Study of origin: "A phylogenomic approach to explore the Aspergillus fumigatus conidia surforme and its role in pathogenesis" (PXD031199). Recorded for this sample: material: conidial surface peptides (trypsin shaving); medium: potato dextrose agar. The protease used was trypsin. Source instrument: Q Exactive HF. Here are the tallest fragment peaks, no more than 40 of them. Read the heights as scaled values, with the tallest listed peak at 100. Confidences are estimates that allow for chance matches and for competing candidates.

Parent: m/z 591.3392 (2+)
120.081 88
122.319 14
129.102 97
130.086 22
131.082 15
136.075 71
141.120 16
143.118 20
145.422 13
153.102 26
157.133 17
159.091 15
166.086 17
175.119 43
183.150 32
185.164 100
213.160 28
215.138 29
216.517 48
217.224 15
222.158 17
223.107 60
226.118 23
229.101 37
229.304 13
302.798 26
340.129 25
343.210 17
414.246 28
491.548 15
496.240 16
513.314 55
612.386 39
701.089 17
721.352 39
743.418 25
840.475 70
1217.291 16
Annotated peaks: 175.119 = y1 +R | 343.210 = y3 +PA | 414.246 = y4 +A | 513.314 = y5 +V | 612.386 = y6 +V | 743.418 = y7 +M | 840.475 = y8 +P | 213.160 = b2 +VL | 185.164 = a2
Putative IDs:
1) VLEPMVVAPAR [favoured]
2) VIEPMVVAPAR [outside chance]
Measured neutral mass: 1180.664 Da